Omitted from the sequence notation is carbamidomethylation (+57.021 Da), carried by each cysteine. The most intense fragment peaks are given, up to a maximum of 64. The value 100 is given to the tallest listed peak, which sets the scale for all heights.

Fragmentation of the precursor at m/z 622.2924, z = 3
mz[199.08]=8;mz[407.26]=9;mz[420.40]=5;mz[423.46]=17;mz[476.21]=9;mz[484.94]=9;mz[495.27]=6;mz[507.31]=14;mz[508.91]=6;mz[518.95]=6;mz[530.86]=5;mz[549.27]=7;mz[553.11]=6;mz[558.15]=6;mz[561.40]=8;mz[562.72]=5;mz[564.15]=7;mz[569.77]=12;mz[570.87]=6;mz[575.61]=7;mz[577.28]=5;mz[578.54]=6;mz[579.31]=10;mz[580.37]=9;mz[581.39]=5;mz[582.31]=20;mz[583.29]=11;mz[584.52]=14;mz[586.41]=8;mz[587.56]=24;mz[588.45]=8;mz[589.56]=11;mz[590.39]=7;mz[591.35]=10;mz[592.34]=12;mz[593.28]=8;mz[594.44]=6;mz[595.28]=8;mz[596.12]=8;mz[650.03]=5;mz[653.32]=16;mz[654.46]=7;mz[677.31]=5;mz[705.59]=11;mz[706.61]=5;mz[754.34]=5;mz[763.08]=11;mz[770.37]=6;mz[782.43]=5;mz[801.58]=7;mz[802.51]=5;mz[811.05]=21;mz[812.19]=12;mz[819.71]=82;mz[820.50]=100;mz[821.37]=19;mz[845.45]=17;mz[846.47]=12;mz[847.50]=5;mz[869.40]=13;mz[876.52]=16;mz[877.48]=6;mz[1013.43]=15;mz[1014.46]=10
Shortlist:
1. LINDCHGSVSEASSEQK(+4.03) 99%
Mods: a SILAC label on K17 | Elemental formula: C74H117[2H]4N23O31S | Theoretical neutral mass: 1863.8571 Da | Mass error: -0.9 ppm | Backbone bonds with an ion: 10 of 16 | Species: Homo sapiens
Marked peaks:
mz,ion
819.71,y_15 2+
811.05,y_15-H2O 2+
582.31,y_5
876.52,y_16 2+
653.32,y_6
869.40,y_8
705.59,y_13 2+
763.08,y_14 2+
484.94,y_9 2+
199.08,a_2
654.46,y_6 isotope
495.27,y_4
782.43,y_7

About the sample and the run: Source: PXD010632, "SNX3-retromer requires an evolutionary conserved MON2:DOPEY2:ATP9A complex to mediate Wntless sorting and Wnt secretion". The sample comes from Homo sapiens. Experimental condition: strain: RPE-1; material: cell lysate; extract: GFP nanotrap immunoprecipitation; silac channels: GFP (light), GFP-SNX3 (medium), GFP-SNX12 (heavy). Cleaved with trypsin. Peptides were fragmented with CID and the spectra were recorded on LTQ Orbitrap Velos. Fragment tolerance: 0.5 m/z.